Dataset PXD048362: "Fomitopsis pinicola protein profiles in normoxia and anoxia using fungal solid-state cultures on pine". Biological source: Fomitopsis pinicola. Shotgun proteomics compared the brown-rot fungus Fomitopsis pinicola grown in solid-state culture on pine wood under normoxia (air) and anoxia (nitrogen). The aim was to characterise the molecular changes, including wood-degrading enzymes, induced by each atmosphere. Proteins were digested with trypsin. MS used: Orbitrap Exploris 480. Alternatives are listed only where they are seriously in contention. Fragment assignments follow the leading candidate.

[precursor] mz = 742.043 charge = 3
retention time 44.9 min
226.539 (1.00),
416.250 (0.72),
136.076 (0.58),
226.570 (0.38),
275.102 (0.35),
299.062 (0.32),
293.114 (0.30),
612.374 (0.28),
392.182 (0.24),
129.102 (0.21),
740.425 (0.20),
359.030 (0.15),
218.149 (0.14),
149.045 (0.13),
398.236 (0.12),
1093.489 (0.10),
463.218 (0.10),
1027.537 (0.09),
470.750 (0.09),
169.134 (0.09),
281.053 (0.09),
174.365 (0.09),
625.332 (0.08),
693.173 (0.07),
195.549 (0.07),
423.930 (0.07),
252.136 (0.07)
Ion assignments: y2 at 218.149, y4 at 416.250, y6 at 612.374, y8 at 740.425, y11 at 1027.537, b2 at 293.114, b3 at 392.182, b4 at 463.218, y1-H2O at 129.102, y4-H2O at 398.236, b2-H2O at 275.102, imm(Y) at 136.076
Rank 1: (+42.01)-SYVAKGEKEYDATGAPVPTAK (0.90)
Modifications: acetylation on the N-terminus | Elemental formula: C99H154N24O34 | Cleavages seen: 8 of 20 | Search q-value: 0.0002 | Precursor neutral mass: 2223.107 Da | Order not fixed by the main ion series: S1-Y2, K5-Y10, D11-T13, G14-A15, P16-V17, P18-T19, A20-K21